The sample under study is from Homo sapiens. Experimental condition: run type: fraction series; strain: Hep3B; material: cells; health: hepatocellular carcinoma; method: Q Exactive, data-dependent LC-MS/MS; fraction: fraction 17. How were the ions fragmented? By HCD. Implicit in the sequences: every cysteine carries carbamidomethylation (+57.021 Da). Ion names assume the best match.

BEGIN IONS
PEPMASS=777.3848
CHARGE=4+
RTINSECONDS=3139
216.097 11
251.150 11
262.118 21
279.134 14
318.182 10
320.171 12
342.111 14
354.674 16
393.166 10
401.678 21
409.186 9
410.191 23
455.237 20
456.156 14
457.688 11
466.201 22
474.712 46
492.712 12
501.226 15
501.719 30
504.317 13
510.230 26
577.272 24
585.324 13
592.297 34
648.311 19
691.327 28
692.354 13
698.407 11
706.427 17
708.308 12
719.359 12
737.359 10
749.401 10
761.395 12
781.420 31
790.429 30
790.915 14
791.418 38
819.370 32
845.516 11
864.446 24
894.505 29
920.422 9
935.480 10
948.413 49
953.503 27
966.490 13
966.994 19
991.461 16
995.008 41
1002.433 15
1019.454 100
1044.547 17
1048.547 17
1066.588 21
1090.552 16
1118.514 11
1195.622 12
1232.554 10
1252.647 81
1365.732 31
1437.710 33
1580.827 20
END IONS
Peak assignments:
  318.182 y2 +LW
  455.237 y3 +H
  592.297 y4 +H
  790.429 y6 +VV
  953.503 y7 +Y
  1066.588 y8 +L
  1195.622 y9 +E
  1252.647 y10 +G
  1365.732 y11 +I
  1580.827 y13 +SQ
  790.915 y13^2
  864.446 y14^2 +F
  966.490 y16^2 +GF
  995.008 y17^2 +G
  1044.547 y18^2 +V
  320.171 b2 +YR
  577.272 b4 +QE
  691.327 b5 +N
  819.370 b6 +Q
  410.191 b6^2
  948.413 b7 +E
  474.712 b7^2
  1019.454 b8 +A
  510.230 b8^2
  1118.514 b9 +V
  1232.554 b11 +GG
  401.678 b6-17^2
  466.201 b7-17^2
  1002.433 b8-17
  501.226 b8-18^2
  501.719 b8-17^2
  920.422 a7
  991.461 a8
  216.097 internal-SQ
  251.150 internal-HL
  262.118 internal-GGF
  409.186 internal-GGFF
  966.994 y16^2+i
Leading candidate: YRQENQEAVGGFFSQIGELYVVHHLW - 99%
Modifications: none | Chemical formula: C144H204N38O40 | Error: +0.1 ppm | Intensity explained: 70% | Cleavages seen: 20 of 25 | Protein's organism: Homo sapiens | Precursor neutral mass: 3105.510 Da